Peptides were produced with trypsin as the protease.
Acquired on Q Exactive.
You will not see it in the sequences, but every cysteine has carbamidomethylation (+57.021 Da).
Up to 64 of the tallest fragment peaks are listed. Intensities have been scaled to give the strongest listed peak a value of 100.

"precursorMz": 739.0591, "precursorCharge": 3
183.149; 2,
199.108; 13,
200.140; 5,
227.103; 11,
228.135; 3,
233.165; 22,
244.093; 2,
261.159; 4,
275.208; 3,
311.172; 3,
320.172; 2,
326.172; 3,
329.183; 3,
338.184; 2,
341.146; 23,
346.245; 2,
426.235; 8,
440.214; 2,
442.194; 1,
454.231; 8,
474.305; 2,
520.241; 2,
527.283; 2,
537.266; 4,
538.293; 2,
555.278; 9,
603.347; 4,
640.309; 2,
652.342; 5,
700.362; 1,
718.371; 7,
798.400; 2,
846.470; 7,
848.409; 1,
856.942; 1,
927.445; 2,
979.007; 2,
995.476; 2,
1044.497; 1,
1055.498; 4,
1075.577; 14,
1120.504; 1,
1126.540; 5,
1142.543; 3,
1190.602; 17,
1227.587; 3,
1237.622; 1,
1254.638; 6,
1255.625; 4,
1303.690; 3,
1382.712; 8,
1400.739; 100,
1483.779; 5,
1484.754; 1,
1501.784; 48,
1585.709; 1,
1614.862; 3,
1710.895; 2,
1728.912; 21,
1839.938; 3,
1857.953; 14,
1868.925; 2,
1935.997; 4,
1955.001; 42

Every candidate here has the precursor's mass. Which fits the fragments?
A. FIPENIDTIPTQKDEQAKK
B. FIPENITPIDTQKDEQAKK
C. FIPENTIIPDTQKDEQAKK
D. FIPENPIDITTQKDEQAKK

FIPENITPIDTQKDEQAKK, candidate B. How many b and y ions match? 14 for A, 18 for B, 15 for C and 13 for D.

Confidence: 0.99
Fragment assignments:
199.108: internal TP
200.140: internal AK
227.103: internal PE
228.135: internal NI
233.165: a2+
244.093: internal EN
261.159: b2+
275.208: y2+
311.172: internal NIT-H2O
326.172: internal PID
329.183: internal NIT
341.146: internal PEN
346.245: y3+
426.235: internal NITP
454.231: internal IPEN
474.305: y4+
538.293: y9++
555.278: internal PENIT
603.347: y5+
652.342: y11++
700.362: y6-H2O+
718.371: y6+
798.400: b7-NH3+
846.470: y7+
1075.577: y9+
1190.602: y10+
1303.690: y11+
1382.712: y12-H2O+
1400.739: y12+
1483.779: y13-H2O+
1484.754: y13-NH3+
1501.784: y13+
1614.862: y14+
1710.895: y15-H2O+
1728.912: y15+
1839.938: y16-H2O+
1857.953: y16+
1955.001: y17+